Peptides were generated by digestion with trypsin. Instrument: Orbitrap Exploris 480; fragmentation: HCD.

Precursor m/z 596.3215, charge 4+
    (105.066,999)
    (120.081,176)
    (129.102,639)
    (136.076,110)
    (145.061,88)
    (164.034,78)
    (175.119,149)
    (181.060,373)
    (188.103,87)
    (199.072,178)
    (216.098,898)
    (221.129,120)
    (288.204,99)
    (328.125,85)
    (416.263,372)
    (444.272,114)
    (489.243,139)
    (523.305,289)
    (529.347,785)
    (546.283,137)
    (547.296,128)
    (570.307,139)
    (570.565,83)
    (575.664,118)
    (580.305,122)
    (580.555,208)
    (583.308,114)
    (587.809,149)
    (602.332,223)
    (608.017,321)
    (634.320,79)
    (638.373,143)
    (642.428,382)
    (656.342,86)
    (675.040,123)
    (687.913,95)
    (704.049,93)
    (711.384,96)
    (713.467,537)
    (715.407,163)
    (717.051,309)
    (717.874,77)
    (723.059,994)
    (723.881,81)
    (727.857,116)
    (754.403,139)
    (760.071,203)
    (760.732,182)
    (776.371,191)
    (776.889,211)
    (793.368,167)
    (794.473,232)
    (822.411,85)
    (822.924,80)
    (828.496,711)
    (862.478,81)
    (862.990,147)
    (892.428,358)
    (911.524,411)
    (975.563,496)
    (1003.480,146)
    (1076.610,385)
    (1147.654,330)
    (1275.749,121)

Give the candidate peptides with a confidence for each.
SQGSSNPHNVVKATFDALLQIR
Confidence in the match: confident

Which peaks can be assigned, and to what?
120.081 imm. F | 145.061 int. GS | 175.119 y(1) | 188.103 a(2) | 199.072 b(2)-NH3 | 216.098 b(2) | 288.204 y(2) | 416.263 y(3) | 529.347 y(4) | 547.296 int. PHNVV | 575.664 y(15)^3+ | 608.017 y(16)^3+ | 638.373 y(11)^2+ | 642.428 y(5) | 656.342 b(19)^3+ | 675.040 y(18)^3+ | 687.913 y(12)^2+ | 704.049 y(19)^3+ | 713.467 y(6) | 723.059 y(20)^3+ | 794.473 y(14)^2+ | 828.496 y(7) | 862.990 y(15)^2+ | 911.524 y(16)^2+ | 975.563 y(8) | 1076.610 y(9) | 1147.654 y(10) | 1275.749 y(11)